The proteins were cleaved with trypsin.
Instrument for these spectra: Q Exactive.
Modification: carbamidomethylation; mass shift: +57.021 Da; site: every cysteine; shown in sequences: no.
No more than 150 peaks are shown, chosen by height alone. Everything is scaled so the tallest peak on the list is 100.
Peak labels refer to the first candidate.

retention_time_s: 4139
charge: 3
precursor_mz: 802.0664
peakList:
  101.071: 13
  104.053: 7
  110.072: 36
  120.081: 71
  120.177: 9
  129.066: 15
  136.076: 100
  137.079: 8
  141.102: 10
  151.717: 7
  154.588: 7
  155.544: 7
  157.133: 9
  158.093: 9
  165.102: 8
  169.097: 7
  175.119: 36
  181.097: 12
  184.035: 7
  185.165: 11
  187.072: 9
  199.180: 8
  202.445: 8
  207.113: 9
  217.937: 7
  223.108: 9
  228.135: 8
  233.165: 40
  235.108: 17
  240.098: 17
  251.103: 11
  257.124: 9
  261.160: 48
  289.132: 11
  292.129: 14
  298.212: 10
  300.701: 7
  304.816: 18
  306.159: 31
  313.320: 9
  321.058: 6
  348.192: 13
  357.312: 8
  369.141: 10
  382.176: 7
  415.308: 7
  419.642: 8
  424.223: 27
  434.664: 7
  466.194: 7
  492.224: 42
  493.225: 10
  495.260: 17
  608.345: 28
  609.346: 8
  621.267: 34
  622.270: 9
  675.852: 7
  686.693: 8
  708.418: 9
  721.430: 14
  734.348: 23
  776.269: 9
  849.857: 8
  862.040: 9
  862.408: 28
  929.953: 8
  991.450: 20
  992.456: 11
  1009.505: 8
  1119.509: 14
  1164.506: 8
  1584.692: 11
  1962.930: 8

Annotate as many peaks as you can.
136.076 -> imm Y; 120.081 -> imm F; 261.160 -> b2; 492.224 -> y4; 233.165 -> a2; 175.119 -> y1; 621.267 -> y5; 306.159 -> y2; 862.408 -> y7; 608.345 -> b5; 424.223 -> b3; 734.348 -> y6; 991.450 -> y8; 495.260 -> b4; 235.108 -> internal YA; 1119.509 -> y9; 292.129 -> internal YQ; 721.430 -> b6; 101.071 -> imm Q; 348.192 -> internal YAL; 992.456 -> y8 iso1; 289.132 -> y2-NH3; 251.103 -> internal SY; 1584.692 -> y13; 493.225 -> y4 iso1; 298.212 -> internal ALI; 158.093 -> y1-NH3; 207.113 -> internal YA-CO; 257.124 -> internal QQ; 187.072 -> internal EG; 622.270 -> y5 iso1; 223.108 -> internal SY-CO; 609.346 -> b5 iso1; 137.079 -> imm Y iso1; 104.053 -> imm M; 466.194 -> internal SSYQ; 382.176 -> internal FYA

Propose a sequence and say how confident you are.
LFYALIVSSYQQEQLEGEMR (prob. 99%)

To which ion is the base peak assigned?
Assignment for m/z 136.076: imm Y, i.e. the immonium ion of tyrosine.

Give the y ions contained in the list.
y1, y2, y4, y5, y6, y7, y8, y9 and y13.